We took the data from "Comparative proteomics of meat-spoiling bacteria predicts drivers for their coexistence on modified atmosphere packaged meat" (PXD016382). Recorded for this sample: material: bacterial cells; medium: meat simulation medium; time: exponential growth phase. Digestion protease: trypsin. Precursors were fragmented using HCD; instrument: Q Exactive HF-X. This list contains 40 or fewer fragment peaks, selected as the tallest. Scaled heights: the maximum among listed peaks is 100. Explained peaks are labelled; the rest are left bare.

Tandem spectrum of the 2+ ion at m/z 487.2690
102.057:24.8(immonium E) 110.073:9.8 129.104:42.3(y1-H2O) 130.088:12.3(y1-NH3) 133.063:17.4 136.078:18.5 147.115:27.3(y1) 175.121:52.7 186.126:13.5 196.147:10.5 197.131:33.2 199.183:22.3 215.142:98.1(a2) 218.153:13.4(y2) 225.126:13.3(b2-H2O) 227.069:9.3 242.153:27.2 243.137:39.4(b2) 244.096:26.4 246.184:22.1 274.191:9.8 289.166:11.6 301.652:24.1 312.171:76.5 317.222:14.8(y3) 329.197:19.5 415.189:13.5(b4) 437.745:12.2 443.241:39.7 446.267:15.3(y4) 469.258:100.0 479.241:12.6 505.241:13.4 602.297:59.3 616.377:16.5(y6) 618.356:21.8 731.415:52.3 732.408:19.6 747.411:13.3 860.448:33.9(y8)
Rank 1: IEDGIEVAK, 99%
Monoisotopic mass: 972.5128 Da
Backbone bonds with an ion: 8 of 8
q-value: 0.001
Protein: Helix-turn-helix transcriptional regulator (RAK27_04365, A0AAW9K001)
Position in protein: 192-200
Order not fixed by the main ion series: none